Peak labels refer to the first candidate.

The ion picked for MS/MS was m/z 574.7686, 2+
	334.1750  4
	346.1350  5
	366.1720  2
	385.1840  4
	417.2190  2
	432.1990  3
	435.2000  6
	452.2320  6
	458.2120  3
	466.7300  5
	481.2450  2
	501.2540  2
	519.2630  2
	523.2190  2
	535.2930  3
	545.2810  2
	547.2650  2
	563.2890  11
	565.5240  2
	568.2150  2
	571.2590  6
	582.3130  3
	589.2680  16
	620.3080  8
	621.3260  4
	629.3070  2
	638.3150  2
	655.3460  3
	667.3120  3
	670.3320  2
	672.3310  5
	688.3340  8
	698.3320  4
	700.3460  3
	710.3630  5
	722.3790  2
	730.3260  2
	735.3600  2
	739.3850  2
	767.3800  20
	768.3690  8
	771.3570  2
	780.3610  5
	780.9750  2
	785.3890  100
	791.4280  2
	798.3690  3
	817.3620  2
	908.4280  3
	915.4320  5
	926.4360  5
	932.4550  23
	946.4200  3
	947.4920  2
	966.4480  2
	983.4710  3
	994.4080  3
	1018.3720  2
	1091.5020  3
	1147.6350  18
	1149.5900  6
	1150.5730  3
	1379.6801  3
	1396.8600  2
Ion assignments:
346.1350 → b3-H2O
458.2120 → y8-NH3²⁺
466.7300 → y8²⁺
481.2450 → internal-FPVH
563.2890 → internal-PVHTQ
571.2590 → y5-H2O
589.2680 → y5
620.3080 → internal-PVHTQG
670.3320 → y6-H2O
688.3340 → y6
767.3800 → y7-H2O
768.3690 → y7-NH3
780.3610 → b7-H2O
785.3890 → y7
798.3690 → b7
908.4280 → b8-H2O
915.4320 → y8-NH3
926.4360 → b8
932.4550 → y8
Best hit: DTFPVHTQGF, very high, 99%
PTMs: none | Calculated monoisotopic mass: 1147.5298 Da | Mass error: -6.2 ppm | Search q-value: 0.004 | From protein: Phospholipid phosphatase-related protein type 2 (PLPPR2, Q96GM1) | Measured neutral mass: 1147.523 Da

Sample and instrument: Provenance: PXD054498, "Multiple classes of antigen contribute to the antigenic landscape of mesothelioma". Sample origin: Homo sapiens. Conditions of this sample: material: pleural effusion cells; clinical group: epithelioid malignant pleural mesothelioma; extract: HLA class I peptides (W6/32 immunoprecipitation). No protease digestion was performed before the peptides were measured. Data acquired on Bruker Daltonics timsTOF series.